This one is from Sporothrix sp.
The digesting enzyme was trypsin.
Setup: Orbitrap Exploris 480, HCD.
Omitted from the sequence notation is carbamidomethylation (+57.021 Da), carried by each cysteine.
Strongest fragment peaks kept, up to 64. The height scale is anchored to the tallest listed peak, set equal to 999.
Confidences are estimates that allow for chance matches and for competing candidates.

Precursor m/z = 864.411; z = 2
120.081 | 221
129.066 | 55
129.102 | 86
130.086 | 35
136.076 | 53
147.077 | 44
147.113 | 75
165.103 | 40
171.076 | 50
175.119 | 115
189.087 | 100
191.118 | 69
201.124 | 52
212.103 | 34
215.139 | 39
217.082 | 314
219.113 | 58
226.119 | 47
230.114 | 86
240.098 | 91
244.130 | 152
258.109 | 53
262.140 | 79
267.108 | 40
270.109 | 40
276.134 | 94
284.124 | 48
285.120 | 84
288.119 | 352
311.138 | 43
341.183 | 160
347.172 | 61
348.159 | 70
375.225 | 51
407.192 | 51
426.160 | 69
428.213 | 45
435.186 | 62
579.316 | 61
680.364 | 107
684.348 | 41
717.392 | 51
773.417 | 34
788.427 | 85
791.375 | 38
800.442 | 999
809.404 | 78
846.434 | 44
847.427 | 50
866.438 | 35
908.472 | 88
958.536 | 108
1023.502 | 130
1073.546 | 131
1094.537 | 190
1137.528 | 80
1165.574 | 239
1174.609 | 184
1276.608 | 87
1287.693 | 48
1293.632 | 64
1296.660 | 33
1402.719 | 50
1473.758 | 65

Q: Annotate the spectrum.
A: 147.113 -> y1 +K | 262.140 -> y2 +D | 375.225 -> y3 +I | 579.316 -> y5 +GF | 680.364 -> y6 +T | 809.404 -> y7 +E | 908.472 -> y8 +V | 1023.502 -> y9 +D | 1094.537 -> y10 +A | 1165.574 -> y11 +A | 1293.632 -> y12 +Q | 217.082 -> b2 +SE | 288.119 -> b3 +A | 435.186 -> b4 +F | 129.102 -> y1-H2O | 130.086 -> y1-NH3 | 244.130 -> y2-H2O | 1276.608 -> y12-NH3 | 270.109 -> b3-H2O | 189.087 -> a2 | 407.192 -> a4 | 258.109 -> int(AAD) | 347.172 -> int(AFQ) | 120.081 -> immonium F

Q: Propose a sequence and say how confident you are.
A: SEAFQAADVETGFIDK
Chance of being right: 0.99

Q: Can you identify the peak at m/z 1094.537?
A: m/z 1094.537 is assigned as y10, that is, the last 10 residues (ADVETGFIDK), charge 1+.

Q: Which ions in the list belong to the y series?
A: y1, y2, y3, y5, y6, y7, y8, y9, y10, y11 and y12.